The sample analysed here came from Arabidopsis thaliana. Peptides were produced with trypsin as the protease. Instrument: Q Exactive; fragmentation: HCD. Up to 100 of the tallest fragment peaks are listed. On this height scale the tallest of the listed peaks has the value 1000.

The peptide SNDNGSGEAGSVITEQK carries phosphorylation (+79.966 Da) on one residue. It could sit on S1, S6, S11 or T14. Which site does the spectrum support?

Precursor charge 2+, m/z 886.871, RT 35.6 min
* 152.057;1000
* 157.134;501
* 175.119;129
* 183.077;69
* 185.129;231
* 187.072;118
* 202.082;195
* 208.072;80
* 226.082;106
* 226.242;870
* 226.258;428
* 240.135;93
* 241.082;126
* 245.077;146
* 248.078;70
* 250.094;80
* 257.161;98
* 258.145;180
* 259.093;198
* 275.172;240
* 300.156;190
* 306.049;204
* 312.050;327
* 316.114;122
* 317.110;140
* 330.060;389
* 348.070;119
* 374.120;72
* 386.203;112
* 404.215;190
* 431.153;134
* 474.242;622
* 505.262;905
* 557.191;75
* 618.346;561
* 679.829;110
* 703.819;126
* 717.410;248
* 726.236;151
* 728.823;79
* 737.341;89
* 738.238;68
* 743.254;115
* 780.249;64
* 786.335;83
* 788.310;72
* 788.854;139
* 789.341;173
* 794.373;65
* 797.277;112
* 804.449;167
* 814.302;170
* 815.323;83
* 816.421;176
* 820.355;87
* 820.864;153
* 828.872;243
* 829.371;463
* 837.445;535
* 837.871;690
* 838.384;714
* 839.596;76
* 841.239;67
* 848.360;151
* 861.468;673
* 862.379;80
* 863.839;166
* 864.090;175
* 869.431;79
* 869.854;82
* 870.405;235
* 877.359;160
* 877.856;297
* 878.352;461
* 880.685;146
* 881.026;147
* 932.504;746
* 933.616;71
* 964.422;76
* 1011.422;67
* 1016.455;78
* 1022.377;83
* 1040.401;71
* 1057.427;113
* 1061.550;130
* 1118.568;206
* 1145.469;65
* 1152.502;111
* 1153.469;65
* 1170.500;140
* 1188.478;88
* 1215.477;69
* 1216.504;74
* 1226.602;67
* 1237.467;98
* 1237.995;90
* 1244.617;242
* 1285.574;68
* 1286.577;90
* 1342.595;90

On the basis of b(2) at 202.082, b(3) at 317.110 and b(4) at 431.153, the site that fits is S6, not S1. Checked against y(8) at 861.468, y(9) at 932.504 and y(11) at 1118.568: S6 fits, no fit for S11. When tested against y(4) at 505.262, y(8) at 861.468 and y(9) at 932.504, the placement at S6 holds and the placement at T14 does not. Result: site S6, SNDNGS(ph)GEAGSVITEQK.

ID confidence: very strong, 99%
Annotated peaks: 202.082: b(2), 257.161: y(2)-H2O, 258.145: y(2)-NH3, 275.172: y(2), 317.110: b(3), 386.203: y(3)-H2O, 404.215: y(3), 431.153: b(4), 505.262: y(4), 557.191: b(6)-H3PO4, 618.346: y(5), 679.829: y(14)-H3PO4++, 717.410: y(6), 728.823: y(14)++, 737.341: y(15)-H3PO4++, 743.254: b(8)-H3PO4, 786.335: y(15)++, 794.373: y(16)-H3PO4++, 804.449: y(7), 814.302: b(9)-H3PO4, 841.239: b(8), 861.468: y(8), 878.352: p-NH3++, 932.504: y(9), 1057.427: b(12)-H3PO4, 1061.550: y(10), 1118.568: y(11), 1170.500: b(13)-H3PO4, 1244.617: y(13)-H3PO4, 1285.574: y(12), 1286.577: y(12) M+1, 1342.595: y(13)